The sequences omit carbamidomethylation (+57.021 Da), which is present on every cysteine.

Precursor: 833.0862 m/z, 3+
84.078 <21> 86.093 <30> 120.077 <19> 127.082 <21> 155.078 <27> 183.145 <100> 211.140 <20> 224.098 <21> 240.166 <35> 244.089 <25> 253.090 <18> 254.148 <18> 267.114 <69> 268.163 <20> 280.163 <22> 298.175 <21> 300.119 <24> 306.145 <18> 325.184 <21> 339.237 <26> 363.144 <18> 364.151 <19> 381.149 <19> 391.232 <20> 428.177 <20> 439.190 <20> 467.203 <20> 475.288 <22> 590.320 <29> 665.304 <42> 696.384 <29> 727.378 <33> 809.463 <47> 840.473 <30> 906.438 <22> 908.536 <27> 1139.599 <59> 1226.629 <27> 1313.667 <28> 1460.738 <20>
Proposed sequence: VGPISVGPSGGEFSSPSDLHDQLSK
Match confidence: fairly high, 90%
Modified residues: none
Theoretical neutral mass: 2496.2132 Da
Intensity explained: 31%
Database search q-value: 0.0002
Fragment matches: b_3 = 254.148, internal PSD = 300.119, internal EFS = 364.151, y_4 = 475.288, y_5 = 590.320, internal PSDLHD = 665.304, y_6 = 727.378, y_7 = 840.473, y_10 = 1139.599, y_11 = 1226.629, y_12 = 1313.667, y_13 = 1460.738

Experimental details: The digest was prepared with trypsin.